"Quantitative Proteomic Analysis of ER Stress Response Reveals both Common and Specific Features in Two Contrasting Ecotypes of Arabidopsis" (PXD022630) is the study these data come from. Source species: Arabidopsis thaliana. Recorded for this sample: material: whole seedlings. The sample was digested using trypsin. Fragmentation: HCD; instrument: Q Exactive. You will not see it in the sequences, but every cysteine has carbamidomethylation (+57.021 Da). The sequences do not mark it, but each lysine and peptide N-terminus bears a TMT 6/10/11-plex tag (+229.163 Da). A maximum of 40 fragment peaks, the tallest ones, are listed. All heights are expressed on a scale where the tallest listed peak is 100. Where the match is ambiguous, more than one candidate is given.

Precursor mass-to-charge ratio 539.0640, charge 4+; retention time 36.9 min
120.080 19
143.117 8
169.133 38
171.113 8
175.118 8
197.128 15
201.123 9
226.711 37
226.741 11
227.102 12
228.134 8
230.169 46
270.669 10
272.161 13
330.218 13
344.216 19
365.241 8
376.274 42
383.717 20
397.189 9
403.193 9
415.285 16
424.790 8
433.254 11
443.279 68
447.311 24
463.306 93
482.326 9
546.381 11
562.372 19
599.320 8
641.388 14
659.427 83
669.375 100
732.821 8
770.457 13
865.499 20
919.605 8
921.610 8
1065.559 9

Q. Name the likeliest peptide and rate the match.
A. NVPEPVMSLAVQPVSK
Estimated probability: 0.99
Runners-up: none close

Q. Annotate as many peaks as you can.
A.
m/z 376.274: y1+
m/z 463.306: y2+
m/z 562.372: y3+
m/z 659.427: y4+
m/z 330.218: y4++
m/z 344.216: b1+
m/z 443.279: b2+
m/z 669.375: b4+
m/z 865.499: b6+
m/z 770.457: y5-NH3+
m/z 1065.559: b8-H2O+
m/z 415.285: a2+
m/z 641.388: a4+
m/z 143.117: internal AV-CO
m/z 169.133: internal VP-CO
m/z 171.113: internal AV
m/z 197.128: internal VP
m/z 201.123: internal SL
m/z 227.102: internal PE
m/z 228.134: internal VQ
m/z 272.161: internal SLA
m/z 599.320: internal PVMSLA
m/z 230.169: whole tag

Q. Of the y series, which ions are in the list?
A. y1, y2, y3 and y4.

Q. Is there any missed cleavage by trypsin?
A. The peptide contains none.

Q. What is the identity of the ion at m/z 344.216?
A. The ion at m/z 344.216 is b1+, corresponding to the first residue (N), charge 1+.